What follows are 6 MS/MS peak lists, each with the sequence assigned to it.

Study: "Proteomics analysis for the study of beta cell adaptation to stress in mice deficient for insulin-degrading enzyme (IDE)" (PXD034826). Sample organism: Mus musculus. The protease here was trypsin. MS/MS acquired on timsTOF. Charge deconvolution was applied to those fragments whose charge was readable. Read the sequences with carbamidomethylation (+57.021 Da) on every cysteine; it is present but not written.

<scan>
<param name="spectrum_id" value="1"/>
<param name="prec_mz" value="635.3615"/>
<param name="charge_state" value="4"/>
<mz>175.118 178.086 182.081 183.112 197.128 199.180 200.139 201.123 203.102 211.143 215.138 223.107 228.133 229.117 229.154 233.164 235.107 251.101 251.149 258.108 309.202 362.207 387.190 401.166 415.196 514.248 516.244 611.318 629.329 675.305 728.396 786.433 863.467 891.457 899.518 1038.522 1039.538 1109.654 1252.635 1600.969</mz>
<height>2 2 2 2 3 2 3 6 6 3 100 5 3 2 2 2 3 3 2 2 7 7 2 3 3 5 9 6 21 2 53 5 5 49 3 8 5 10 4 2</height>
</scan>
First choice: YSTSLSWIHLLKPLICLQLPR - 90%
Modifications: only the fixed ones
Fragment matches: 1109.654 y9 | 223.107 a2 | 786.433 y6 | 899.518 y7 | 251.101 b2 | 1600.969 y13 | 175.118 y1

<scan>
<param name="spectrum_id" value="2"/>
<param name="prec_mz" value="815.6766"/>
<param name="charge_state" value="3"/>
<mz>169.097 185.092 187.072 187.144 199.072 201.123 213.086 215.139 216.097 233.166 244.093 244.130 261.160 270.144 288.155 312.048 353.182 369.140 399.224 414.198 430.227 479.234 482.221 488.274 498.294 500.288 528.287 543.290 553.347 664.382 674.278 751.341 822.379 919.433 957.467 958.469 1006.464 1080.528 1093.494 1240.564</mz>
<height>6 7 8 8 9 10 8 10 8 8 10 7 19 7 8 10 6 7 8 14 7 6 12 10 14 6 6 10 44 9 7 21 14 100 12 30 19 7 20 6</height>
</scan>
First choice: ETCSPVSEGEEFSSPATNTCGAK - 90%
Modifications: only the fixed ones
Fragment matches: 919.433 y9 | 751.341 y7 | 1093.494 y11 | 1006.464 y10 | 822.379 y8 | 201.123 y2-NH3 | 213.086 b2-H2O | 674.278 b6 | 270.144 internal-PAT | 1240.564 y12

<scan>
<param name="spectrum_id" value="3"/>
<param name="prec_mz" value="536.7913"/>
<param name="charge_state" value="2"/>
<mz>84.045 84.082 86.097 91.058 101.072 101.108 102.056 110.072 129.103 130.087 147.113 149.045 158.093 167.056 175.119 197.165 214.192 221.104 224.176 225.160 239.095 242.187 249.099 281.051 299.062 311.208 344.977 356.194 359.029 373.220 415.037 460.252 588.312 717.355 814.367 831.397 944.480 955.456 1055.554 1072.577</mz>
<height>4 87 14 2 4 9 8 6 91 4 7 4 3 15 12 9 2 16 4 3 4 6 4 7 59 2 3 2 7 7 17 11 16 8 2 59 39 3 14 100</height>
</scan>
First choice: KLNEQSPTR - 99%
Modifications: none
Fragment matches: 1072.577 parent | 84.082 K-NH3 immonium | 831.397 y7 | 944.480 y8 | 588.312 y5 | 86.097 L/I immonium | 175.119 y1 | 460.252 y4 | 101.108 a1 | 717.355 y6 | 102.056 E immonium | 373.220 y3 | 242.187 b2 | 84.045 E-H2O immonium | 224.176 b2-H2O | 101.072 Q immonium | 225.160 b2-NH3 | 158.093 y1-NH3 | 214.192 a2 | 356.194 y3-NH3 | 814.367 y7-NH3

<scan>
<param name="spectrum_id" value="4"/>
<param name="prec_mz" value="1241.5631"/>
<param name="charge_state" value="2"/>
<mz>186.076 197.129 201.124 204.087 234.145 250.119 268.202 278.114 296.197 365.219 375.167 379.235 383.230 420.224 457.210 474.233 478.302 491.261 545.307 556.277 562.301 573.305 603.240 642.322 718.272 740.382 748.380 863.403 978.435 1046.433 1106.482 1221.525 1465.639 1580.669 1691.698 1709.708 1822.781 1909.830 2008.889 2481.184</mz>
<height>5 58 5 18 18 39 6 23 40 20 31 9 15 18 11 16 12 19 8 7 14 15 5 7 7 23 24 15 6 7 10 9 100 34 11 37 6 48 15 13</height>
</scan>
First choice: NYPVVSIEDPFDQDDWAAWSK - 99%
Modifications: none
Fragment matches: 1465.639 y12 | 197.129 internal-PV | 1909.830 y16 | 296.197 internal-PVV | 250.119 a2 | 1709.708 y14 | 1580.669 y13 | 375.167 b3 | 748.380 y6 | 278.114 b2 | 491.261 y4 | 234.145 y2 | 420.224 y3 | 474.233 b4 | 863.403 y7 | 383.230 internal-PVVS | 2008.889 y17 | 573.305 b5 | 562.301 y5 | 1691.698 y14-H2O | 457.210 b4-NH3 | 1106.482 y9 | 1221.525 y10 | 545.307 a5 | 642.322 b6-H2O | 718.272 internal-PFDQDD | 556.277 b5-NH3 | 978.435 y8 | 1822.781 y15 | 603.240 internal-PFDQD | 201.124 internal-SI

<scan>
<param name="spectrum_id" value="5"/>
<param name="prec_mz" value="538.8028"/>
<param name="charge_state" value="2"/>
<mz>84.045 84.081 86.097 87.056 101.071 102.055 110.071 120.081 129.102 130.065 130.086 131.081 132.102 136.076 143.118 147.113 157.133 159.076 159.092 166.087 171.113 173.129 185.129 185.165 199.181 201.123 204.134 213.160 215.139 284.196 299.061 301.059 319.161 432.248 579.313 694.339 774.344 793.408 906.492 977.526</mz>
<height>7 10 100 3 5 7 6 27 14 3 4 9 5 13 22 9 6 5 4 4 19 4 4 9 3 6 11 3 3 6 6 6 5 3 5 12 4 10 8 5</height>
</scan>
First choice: VALVDFLDGK - 99%
Modifications: none
Fragment matches: 86.097 L/I immonium | 120.081 F immonium | 143.118 a2 | 171.113 b2 | 129.102 y1-H2O | 694.339 y6 | 204.134 y2 | 793.408 y7 | 84.081 K-NH3 immonium | 147.113 y1 | 185.165 internal-LV-CO | 906.492 y8 | 284.196 b3 | 157.133 internal-AL-CO | 319.161 y3 | 579.313 y5 | 977.526 y9 | 130.086 y1-NH3 | 185.129 internal-AL | 213.160 internal-LV | 432.248 y4

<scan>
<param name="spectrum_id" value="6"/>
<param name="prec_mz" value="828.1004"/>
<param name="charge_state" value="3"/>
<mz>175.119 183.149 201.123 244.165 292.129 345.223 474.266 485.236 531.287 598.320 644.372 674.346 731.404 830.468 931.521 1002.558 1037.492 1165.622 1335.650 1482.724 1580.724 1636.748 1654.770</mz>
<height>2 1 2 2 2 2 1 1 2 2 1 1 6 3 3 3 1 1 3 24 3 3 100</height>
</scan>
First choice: ALDQGIPITSASYYATVSLEQVR - 90%
Modifications: none
Fragment matches: 731.404 y6 | 1002.558 y9 | 830.468 y7 | 931.521 y8 | 175.119 y1 | 598.320 b6 | 531.287 y4 | 485.236 b5 | 644.372 y5 | 1165.622 y10